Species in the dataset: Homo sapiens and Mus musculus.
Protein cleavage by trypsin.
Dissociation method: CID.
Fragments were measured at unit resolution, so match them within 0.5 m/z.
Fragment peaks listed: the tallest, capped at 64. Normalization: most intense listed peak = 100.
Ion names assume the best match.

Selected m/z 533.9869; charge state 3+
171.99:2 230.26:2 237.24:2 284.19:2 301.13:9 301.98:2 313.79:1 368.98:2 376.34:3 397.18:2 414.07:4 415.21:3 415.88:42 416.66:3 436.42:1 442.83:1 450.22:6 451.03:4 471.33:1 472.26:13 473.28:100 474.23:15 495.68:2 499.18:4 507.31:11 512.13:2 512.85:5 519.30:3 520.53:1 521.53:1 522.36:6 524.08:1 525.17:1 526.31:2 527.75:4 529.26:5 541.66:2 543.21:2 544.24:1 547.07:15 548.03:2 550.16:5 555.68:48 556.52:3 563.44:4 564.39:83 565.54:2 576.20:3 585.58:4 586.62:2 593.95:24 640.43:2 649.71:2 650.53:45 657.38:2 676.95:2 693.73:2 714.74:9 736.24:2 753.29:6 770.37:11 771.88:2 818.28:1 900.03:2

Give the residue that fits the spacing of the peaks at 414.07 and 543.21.
The distance between the peaks is 129.14, which fits the residue mass of glutamate (E), 129.04.

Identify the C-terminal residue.
Lysine (K).

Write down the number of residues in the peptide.
Its length is 10 residues.

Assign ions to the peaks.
{"376.34": "y1 +K(+229.16)", "473.28": "y2 +P", "415.88": "y3^2+ +K(+229.16)", "472.26": "y4^2+ +I", "529.26": "y5^2+ +N", "593.95": "y6^2+ +E", "650.53": "y7^2+ +L", "714.74": "y8^2+ +E", "171.99": "b2 +NG", "301.13": "b3 +E", "414.07": "b4 +L", "543.21": "b5 +E", "770.37": "b7 +NI", "564.39": "b8^2+ +K(+229.16)", "397.18": "b4-NH3", "555.68": "b8-H2O^2+ or b8-NH3^2+", "474.23": "y2 isotope"}

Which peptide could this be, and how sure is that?
NGELENIK(+229.16)PK(+229.16) (prob. 0.99)

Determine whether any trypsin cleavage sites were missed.
None.

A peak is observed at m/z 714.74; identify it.
The ion y8^2+ gives the peak at m/z 714.74; it corresponds to the last 8 residues (ELENIKPK), charge 2+.

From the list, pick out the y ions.
y1, y2, y3, y4, y5, y6, y7 and y8.